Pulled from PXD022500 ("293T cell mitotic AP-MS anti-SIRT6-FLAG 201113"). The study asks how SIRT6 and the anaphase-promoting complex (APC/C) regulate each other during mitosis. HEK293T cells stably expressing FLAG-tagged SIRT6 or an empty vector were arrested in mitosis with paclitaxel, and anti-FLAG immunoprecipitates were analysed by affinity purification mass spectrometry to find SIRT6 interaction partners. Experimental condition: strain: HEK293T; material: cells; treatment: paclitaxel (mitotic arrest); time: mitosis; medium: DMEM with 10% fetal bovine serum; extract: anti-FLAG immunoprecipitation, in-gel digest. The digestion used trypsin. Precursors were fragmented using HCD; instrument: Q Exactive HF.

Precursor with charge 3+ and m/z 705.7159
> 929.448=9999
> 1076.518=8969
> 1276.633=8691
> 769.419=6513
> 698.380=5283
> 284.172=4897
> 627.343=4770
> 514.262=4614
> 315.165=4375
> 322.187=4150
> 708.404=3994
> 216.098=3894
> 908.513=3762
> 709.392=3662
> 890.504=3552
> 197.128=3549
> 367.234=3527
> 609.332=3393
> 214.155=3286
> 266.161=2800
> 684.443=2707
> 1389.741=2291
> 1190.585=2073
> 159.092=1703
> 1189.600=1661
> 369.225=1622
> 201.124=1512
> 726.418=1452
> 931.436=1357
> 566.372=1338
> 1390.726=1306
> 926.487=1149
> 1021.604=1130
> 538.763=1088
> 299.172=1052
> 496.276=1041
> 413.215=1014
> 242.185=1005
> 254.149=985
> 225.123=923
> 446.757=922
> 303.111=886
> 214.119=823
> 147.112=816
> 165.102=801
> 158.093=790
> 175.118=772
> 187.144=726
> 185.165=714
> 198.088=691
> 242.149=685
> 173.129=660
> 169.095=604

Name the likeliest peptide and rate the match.
QLGITNVLSLFC(+57.02)AALTEHK
Assignment confidence: secure

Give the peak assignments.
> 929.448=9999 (y8+)
> 1076.518=8969 (y9+)
> 1276.633=8691 (y11+)
> 769.419=6513 (y7+)
> 698.380=5283 (y6+)
> 284.172=4897 (y2+)
> 627.343=4770 (b6+)
> 514.262=4614 (y4+)
> 315.165=4375 (TNV internal)
> 322.187=4150 (?)
> 708.404=3994 (b7-H2O+)
> 216.098=3894 (TN internal)
> 908.513=3762 (b9-H2O+)
> 709.392=3662 (b7-NH3+)
> 890.504=3552 (?)
> 197.128=3549 (?)
> 367.234=3527 (?)
> 609.332=3393 (b6-H2O+)
> 214.155=3286 (a2+)
> 266.161=2800 (y2-H2O+)
> 684.443=2707 (?)
> 1389.741=2291 (?)
> 1190.585=2073 (?)
> 159.092=1703 (?)
> 1189.600=1661 (y10+)
> 369.225=1622 (?)
> 201.124=1512 (LS internal)
> 726.418=1452 (b7+)
> 931.436=1357 (?)
> 566.372=1338 (?)
> 1390.726=1306 (?)
> 926.487=1149 (?)
> 1021.604=1130 (b10-H2O+)
> 538.763=1088 (y9++)
> 299.172=1052 (b3+)
> 496.276=1041 (b5-NH3+)
> 413.215=1014 (y3+)
> 242.185=1005 (?)
> 254.149=985 (?)
> 225.123=923 (b2-NH3+)
> 446.757=922 (?)
> 303.111=886 (C(+57.02)AA internal)
> 214.119=823 (NV internal)
> 147.112=816 (y1+)
> 165.102=801 (?)
> 158.093=790 (?)
> 175.118=772 (?)
> 187.144=726 (?)
> 185.165=714 (?)
> 198.088=691 (TN-H2O internal)
> 242.149=685 (b2+)
> 173.129=660 (LS-CO internal)
> 169.095=604 (?)